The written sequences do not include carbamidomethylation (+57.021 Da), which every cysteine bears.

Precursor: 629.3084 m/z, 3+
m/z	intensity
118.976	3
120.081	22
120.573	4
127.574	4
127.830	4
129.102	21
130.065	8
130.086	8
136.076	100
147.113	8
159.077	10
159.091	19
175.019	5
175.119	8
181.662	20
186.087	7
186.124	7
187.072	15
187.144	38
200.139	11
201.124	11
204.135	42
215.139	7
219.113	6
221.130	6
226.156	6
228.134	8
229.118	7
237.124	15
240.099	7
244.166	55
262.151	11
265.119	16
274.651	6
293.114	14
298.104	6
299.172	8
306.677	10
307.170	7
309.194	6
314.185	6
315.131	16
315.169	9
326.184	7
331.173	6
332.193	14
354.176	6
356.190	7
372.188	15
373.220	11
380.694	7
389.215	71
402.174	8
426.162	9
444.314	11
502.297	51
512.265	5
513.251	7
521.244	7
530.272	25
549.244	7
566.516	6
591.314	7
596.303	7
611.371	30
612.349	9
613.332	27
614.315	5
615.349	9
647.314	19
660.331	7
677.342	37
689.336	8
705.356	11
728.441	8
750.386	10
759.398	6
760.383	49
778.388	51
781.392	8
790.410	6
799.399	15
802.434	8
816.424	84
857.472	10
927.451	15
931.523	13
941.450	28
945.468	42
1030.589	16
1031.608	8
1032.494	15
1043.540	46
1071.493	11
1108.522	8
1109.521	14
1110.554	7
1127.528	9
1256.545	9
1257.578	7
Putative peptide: KSGAWFTYEGEQLGQGK (prob. 99%)
Modifications: none
Formula: C85H124N22O27
Error: +1.5 ppm
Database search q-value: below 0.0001
Protein: Protein RecA (recA, P9WHJ3)
Location: 727-743
Species: Mycobacterium tuberculosis
Fragment annotation:
120.08 immonium F
129.10 y1-18
130.09 y1-17
136.08 immonium Y
147.11 y1
159.08 int(EG-28)
159.09 immonium W
186.09 int(GQ)
186.12 y2-18
187.07 int(EG)
204.14 y2
237.12 int(TY-28)
265.12 int(TY)
293.11 int(YE)
299.17 int(QLG)
307.17 y6-17^2
314.19 y3-18
315.13 int(GEQ)
315.17 y3-17
326.18 b4-18
332.19 y3
356.19 int(LGQG)
372.19 y4-17
380.69 b7-18^2
389.22 y4
402.17 int(SGAW)
502.30 y5
512.27 b5-18
513.25 b5-17
530.27 b5
613.33 y6-17
677.34 b6
759.40 y7
760.38 b7-18
778.39 b7
799.40 y8-17
816.42 y8
927.45 y9-18
941.45 b8
945.47 y9
1108.52 y10
1127.53 b10

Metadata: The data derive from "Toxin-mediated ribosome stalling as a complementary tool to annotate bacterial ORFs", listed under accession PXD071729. The analysed material came from Mycobacterium tuberculosis H37Rv. Protein cleavage by trypsin. Mass spectrometer: Orbitrap Eclipse.